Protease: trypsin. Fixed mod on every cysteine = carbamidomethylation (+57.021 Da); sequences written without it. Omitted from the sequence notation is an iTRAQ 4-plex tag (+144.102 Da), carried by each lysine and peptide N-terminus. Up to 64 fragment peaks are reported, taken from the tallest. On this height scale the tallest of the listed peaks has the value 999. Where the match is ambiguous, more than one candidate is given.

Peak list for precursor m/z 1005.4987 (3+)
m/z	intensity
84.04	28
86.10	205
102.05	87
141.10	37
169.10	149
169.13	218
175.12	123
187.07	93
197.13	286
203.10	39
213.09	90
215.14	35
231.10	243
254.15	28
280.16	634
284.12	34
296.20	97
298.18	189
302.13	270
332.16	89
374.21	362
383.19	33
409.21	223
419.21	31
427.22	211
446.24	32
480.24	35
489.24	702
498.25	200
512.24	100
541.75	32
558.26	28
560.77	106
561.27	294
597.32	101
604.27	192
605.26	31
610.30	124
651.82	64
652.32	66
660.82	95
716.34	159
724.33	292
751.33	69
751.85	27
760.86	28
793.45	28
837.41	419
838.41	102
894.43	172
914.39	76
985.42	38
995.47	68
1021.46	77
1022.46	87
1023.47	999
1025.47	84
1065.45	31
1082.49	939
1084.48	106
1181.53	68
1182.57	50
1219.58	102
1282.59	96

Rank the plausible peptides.
TAEDYLGEPVTEAVITVPAYFN(deam)DAQR
Probability correct: 99%

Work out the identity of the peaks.
mz,ion
84.04,immonium E-H2O
86.10,immonium L/I
102.05,immonium E
141.10,internal PA-CO
169.10,internal PA
169.13,internal PV-CO
175.12,y1+
187.07,internal GE
197.13,internal PV
203.10,internal TE-CO
213.09,internal TE-H2O
215.14,internal IT
231.10,internal TE
280.16,internal PVT-H2O
284.12,internal GEP
298.18,internal PVT
302.13,internal TEA
332.16,internal PAY
374.21,y3+
383.19,internal GEPV
427.22,internal EPVT
446.24,b3+
489.24,y4+
498.25,internal PVTEA
541.75,y9++
561.27,b4+
604.27,y5+
724.33,b5+
751.33,y6+
837.41,b6+
894.43,b7+
914.39,y7+
995.47,a8+
1023.47,b8+
1065.45,y9-NH3+
1082.49,y9+
1219.58,b10+
1282.59,y11+

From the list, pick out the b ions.
b3, b4, b5, b6, b7, b8 and b10.

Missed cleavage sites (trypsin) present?
Zero.

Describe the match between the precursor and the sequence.
The m/z calculates to 1005.4966, so the error is +2.1 ppm.